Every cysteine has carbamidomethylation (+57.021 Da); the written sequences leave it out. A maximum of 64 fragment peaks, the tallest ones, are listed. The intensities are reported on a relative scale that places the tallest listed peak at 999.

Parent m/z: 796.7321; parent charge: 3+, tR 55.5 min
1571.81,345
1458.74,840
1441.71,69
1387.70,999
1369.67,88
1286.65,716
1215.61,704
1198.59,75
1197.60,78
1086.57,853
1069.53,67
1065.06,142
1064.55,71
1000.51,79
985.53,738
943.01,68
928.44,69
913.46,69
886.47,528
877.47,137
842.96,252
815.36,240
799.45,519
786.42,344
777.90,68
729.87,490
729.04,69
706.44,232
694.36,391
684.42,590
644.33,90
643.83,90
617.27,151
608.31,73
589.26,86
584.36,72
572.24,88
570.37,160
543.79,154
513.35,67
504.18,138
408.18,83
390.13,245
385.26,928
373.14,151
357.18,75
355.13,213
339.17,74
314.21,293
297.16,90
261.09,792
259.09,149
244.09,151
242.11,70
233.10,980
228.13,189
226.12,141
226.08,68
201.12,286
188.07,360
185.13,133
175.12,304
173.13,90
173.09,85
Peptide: MEENLSLLATAETWDNGKPIR (prob. 0.99)
Elemental formula: C103H166N28O35S
Mass error: -1.9 ppm
Explained intensity: 90%
Cleavages seen: 18 of 20
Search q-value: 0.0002
Precursor neutral mass: 2387.174 Da
Fragment matches:
1387.70,y12
233.10,a2
385.26,y3
1086.57,y9
1458.74,y13
261.09,b2
985.53,y8
1286.65,y11
1215.61,y10
684.42,y6
886.47,y16++
799.45,y7
729.87,y13++
694.36,y12++
1571.81,y14
786.42,y14++
175.12,y1
314.21,int LSL
201.12,int LS
842.96,y15++
390.13,b3
355.13,int EEN-H2O
228.13,int NL
570.37,y5
543.79,y9++
244.09,int EN
617.27,b5
373.14,int EEN
259.09,int EE
1065.06,y19++ isotope
504.18,b4
877.47,y16-H2O++
185.13,int LA
644.33,y11++ isotope
173.13,int LS-CO
643.83,y11++
1369.67,y12-H2O
589.26,a5
173.09,int AT
1197.60,y10-H2O
357.18,int ENL
1198.59,y10-NH3
339.17,int ENL-H2O
608.31,y10++
1064.55,y19++
1441.71,y13-NH3
943.01,y17++
226.08,int EN-H2O
777.90,y14-NH3++
1069.53,y9-NH3
513.35,y4

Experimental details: Conditions of this sample: organism: biofilm bacterial community (Sphingomonas, Caulobacter, Acidovorax); material: biofilm scraped from pool wall; setting: storage pool for radioactive materials in a nuclear facility. Cleaved with trypsin. Tandem mass spectra were obtained on Q Exactive HF.